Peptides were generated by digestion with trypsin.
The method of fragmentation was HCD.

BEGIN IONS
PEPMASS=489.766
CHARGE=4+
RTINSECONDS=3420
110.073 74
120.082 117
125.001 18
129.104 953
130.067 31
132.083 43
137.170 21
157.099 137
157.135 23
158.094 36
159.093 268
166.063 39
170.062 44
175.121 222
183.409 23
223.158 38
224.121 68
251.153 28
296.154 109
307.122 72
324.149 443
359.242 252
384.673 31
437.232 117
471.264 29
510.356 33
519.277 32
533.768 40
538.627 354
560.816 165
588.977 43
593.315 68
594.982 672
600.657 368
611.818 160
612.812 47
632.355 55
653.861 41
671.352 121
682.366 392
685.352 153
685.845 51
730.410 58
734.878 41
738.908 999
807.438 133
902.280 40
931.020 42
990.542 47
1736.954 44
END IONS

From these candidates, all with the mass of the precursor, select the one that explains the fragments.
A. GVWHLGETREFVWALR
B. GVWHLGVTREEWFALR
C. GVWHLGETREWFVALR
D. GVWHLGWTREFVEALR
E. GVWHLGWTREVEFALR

Option D, GVWHLGWTREFVEALR. b and y ions with a match: 10 for A, 10 for B, 10 for C, 14 for D and 12 for E.

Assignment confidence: 99%
Annotation: 110.073 H immonium; 120.082 F immonium; 129.104 a_2; 157.099 b_2; 158.094 y_1-NH3; 159.093 W immonium; 175.121 y_1; 223.158 HL-CO internal; 251.153 HL internal; 296.154 WH-CO internal; 324.149 WH internal; 359.242 y_3; 437.232 WHL internal; 471.264 y_4-NH3; 538.627 y_13^3; 560.816 y_9^2; 593.315 b_5; 600.657 y_14^3; 611.818 b_10^2; 653.861 y_10^2; 682.366 y_11^2; 685.352 b_11^2; 734.878 b_12^2; 738.908 y_12^2; 807.438 y_13^2